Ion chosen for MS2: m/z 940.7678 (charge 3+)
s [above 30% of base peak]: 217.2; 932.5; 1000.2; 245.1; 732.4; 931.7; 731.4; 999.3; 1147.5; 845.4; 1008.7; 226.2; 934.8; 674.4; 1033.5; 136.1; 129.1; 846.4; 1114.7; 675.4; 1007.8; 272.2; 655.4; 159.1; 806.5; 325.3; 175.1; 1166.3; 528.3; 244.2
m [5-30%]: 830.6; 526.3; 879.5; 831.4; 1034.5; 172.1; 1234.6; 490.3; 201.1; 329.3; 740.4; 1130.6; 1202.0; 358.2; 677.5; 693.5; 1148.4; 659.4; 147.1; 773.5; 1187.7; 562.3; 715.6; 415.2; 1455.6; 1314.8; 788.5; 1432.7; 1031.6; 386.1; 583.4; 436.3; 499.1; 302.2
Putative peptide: MIISTMEPQVSNGPTSNTSNGPSSNNR (prob. 99%)
Modified residues: none; Precursor mass error: +0.1 ppm; Intensity explained: 47%; Backbone bonds with an ion: 16 of 26; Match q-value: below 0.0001
Marked peaks: 175.1 is y1; 490.3 is y4; 674.4 is y6; 731.4 is y7; 845.4 is y8; 932.5 is y9; 1033.5 is y10; 1147.5 is y11; 1234.6 is y12; 1432.7 is y14; 1007.8 is y20++; 245.1 is b2; 358.2 is b3; 677.5 is b6; 806.5 is b7; 1031.6 is b9; 1130.6 is b10; 1166.3 is b23++; 272.2 is y2-NH3; 386.1 is y3-NH3; 528.3 is b5-H2O; 788.5 is b7-H2O; 1314.8 is b26-H2O++; 217.2 is a2; 659.4 is b6-H2O or y13-H2O++; 934.8 is precursor-H2O+++; 1034.5 is y10 M+1; 1148.4 is y11 M+1

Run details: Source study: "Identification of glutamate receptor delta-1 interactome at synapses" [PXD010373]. Origin (species): Mus musculus. Recorded for this sample: strain: Swiss; material: brain synaptic membrane fraction; time: postnatal day 15; extract: immunoprecipitation, on-bead tryptic digest. The proteins had been digested by trypsin. MS instrument: Orbitrap Fusion Lumos | fragmentation: HCD. MS2 resolution: low (0.5 m/z tolerance).